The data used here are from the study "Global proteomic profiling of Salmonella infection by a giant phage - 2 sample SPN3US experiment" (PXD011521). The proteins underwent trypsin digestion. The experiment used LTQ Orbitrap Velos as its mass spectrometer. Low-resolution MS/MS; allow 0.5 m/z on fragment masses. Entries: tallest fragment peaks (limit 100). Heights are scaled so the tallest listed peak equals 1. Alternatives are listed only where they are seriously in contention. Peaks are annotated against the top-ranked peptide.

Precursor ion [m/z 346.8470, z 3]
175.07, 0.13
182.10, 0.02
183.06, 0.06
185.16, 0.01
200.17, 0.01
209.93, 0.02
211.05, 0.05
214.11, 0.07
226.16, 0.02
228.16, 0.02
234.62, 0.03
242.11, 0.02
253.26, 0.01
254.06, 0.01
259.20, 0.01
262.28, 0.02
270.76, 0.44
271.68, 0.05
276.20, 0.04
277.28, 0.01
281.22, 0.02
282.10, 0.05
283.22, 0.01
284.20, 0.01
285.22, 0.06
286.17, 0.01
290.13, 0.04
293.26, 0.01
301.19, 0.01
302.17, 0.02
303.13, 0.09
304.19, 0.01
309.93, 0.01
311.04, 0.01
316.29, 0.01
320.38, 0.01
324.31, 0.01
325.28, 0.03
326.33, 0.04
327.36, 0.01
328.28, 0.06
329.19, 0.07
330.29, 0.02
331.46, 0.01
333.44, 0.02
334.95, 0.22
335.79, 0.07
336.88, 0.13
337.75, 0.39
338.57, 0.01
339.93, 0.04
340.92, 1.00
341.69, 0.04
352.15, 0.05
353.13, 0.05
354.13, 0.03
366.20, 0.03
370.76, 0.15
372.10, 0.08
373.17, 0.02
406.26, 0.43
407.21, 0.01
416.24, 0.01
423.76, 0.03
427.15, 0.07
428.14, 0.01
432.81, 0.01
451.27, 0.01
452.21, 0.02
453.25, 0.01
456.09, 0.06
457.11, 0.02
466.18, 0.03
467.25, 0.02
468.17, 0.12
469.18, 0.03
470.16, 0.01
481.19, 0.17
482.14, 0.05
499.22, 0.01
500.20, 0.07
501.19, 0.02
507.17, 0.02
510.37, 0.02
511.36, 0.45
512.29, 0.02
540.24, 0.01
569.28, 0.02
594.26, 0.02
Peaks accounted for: parent-H2O+++ (340.92) | y_4++ (270.76) | y_7++ (406.26) | y_5++ (334.95) | b_5-H2O (481.19) | y_6++ (370.76) | y_1 (175.07) | y_3 (427.15) | b_5-H2O 13C (482.14) | y_2 (290.13) | b_2 (228.16) | y_3 13C (428.14)
Possible sequences:
#1 QVAAELHDR [0.99]
Mods: none
Elemental formula: C43H71N15O15
Calculated mass: 1037.5254 Da
Precursor error: -6.0 ppm
Share of listed intensity explained: 47%
Bond coverage: 7 of 8
Measured neutral mass: 1037.519 Da
Residues the ladder does not order: Q1-V2